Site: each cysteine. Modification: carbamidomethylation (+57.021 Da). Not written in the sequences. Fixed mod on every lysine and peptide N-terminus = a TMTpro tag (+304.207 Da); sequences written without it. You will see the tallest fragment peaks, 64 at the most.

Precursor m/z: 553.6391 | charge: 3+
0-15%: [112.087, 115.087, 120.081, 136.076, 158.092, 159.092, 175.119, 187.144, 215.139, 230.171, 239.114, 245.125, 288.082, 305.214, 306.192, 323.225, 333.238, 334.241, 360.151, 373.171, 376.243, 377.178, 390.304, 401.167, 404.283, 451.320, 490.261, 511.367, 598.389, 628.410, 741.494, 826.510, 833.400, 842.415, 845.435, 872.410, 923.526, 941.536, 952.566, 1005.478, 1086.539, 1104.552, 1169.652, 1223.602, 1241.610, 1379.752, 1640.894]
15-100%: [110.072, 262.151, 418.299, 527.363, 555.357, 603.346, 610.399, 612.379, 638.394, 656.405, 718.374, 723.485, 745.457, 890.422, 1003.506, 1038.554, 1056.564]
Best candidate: LHTLGDN[+0.9840]LLDSR
Match confidence: almost certain
Calculated mass: 1657.8960 Da
Explained intensity: 81%
Bonds covered: 11 of 11
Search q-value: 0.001
Observed mass: 1657.895 Da
Order not fixed by the main ion series: none
Fragment matches: {"Imm-H": 110.072, "Imm-R-17": 112.087, "y1-17": 158.092, "y1": 175.119, "int TL-28": 187.144, "int TL": 215.139, "int HT": 239.114, "y2-17": 245.125, "y2": 262.151, "int GDN[+0.9840]": 288.082, "intact tag": 305.214, "y3-17": 360.151, "b4-18^2+": 376.243, "y3": 377.178, "a1": 390.304, "int LGDN[+0.9840]": 401.167, "b1": 418.299, "y4": 490.261, "a2": 527.363, "b2": 555.357, "y5": 603.346, "a3": 628.410, "b3-18": 638.394, "b3": 656.405, "y6": 718.374, "b5": 826.510, "y7": 833.400, "y8-18": 872.410, "y8": 890.422, "b6-18": 923.526, "b6": 941.536, "y9": 1003.506, "b7-18": 1038.554, "b7": 1056.564, "y10-18": 1086.539, "y10": 1104.552, "b8": 1169.652, "y11-18": 1223.602, "y11": 1241.610, "b10-18": 1379.752}

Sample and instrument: Source species: Python bivittatus. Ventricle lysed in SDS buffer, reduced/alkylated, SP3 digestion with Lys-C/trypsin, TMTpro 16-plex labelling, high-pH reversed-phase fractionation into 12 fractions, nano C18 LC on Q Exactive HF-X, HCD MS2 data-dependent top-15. The sample: material: heart ventricle tissue; mixed: pooled feeding timepoints (TMT multiplex). Protease used: trypsin. The instrument was Q Exactive HF-X. Fragment peaks have been charge-reduced to 1+ wherever their charge could be determined.